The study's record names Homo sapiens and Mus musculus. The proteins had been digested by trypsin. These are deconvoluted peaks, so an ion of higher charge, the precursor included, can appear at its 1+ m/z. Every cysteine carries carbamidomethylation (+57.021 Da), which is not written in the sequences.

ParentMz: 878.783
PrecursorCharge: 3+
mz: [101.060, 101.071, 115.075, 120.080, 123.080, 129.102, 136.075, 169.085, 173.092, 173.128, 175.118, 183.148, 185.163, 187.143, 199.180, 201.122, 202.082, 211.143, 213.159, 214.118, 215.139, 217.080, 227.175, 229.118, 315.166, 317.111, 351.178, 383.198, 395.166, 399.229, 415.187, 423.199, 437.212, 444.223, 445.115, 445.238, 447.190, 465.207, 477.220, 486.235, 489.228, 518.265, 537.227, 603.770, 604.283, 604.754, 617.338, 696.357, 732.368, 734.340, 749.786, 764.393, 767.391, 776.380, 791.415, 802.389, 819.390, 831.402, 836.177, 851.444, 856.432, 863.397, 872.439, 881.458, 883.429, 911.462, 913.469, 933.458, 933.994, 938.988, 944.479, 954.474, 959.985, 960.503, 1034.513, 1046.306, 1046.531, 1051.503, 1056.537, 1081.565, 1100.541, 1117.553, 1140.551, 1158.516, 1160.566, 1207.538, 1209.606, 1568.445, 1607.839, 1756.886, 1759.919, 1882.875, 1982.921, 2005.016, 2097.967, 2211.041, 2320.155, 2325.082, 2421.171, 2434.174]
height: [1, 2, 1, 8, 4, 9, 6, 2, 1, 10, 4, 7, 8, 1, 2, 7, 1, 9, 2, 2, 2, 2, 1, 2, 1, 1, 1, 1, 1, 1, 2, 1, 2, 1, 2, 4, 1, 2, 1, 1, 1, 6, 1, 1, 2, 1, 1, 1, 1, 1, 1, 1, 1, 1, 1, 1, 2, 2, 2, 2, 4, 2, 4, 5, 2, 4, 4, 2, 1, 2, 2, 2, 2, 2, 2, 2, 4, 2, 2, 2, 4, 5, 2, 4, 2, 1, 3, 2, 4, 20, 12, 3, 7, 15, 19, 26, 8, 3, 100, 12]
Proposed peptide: SLNSDISYFGVGGKQAVFFVGQSAR
Confidence: fairly high
Also possible: none
Theoretical neutral mass: 2633.3238 Da; Cleavages seen: 11 of 24; Precursor neutral mass: 2633.327 Da; Order taken from the database: S1-L2, S4-I6, S7-F9, G10-K14, A16-V17, G21-A24
Assigned peaks: 101.07 (Q immonium), 120.08 (F immonium), 136.08 (Y immonium), 173.13 (a_2), 175.12 (y_1), 201.12 (b_2), 214.12 (int GVG), 315.17 (b_3), 444.22 (y_4-NH3), 518.27 (y_5), 617.34 (y_6), 764.39 (y_7), 911.46 (y_8), 1081.57 (y_10), 1160.57 (y_22^2+), 1209.61 (y_11), 1607.84 (y_16), 2005.02 (y_19), 2320.16 (y_22), 2434.17 (y_23)